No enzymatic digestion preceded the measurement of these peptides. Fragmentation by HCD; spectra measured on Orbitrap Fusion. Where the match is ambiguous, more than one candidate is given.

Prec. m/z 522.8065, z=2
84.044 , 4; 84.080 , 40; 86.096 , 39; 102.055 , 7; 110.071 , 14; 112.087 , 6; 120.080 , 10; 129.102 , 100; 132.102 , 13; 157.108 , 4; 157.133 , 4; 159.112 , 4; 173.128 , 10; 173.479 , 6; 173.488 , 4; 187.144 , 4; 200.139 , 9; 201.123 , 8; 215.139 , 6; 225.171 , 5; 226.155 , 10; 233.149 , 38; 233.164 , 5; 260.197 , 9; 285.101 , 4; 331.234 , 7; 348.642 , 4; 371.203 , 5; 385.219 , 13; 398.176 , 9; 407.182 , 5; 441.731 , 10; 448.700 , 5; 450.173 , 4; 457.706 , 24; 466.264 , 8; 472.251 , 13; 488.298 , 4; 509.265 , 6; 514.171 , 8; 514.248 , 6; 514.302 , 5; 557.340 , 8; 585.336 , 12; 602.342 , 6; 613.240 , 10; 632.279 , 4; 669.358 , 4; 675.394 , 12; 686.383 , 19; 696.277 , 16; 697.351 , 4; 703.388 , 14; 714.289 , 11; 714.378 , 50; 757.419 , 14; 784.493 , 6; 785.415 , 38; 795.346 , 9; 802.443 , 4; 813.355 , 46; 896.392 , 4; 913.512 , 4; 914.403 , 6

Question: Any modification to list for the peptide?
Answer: No, there is none to report.

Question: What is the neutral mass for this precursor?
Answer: From (m/z − 1.00728) × 2 we get 1043.598 Da.

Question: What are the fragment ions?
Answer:
- 132.102: y1 +L
- 260.197: y2 +K
- 331.234: y3 +A
- 385.219: b3 +RLD
- 472.251: b4 +S
- 585.336: b5 +I
- 714.378: b6 +E
- 785.415: b7 +A
- 913.512: b8 +K
- 697.351: b6-NH3
- 557.340: a5
- 686.383: a6
- 757.419: a7
- 84.044: imm(E-H2O)
- 84.080: imm(K-NH3)
- 86.096: imm(L/I)
- 102.055: imm(E)
- 112.087: imm(R-NH3)

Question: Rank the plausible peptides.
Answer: RLDSIEAKL, probability 0.99

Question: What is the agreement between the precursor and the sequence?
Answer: Calculation gives m/z 522.8060, hence an error of +0.9 ppm.

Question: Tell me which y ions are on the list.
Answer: y1, y2 and y3.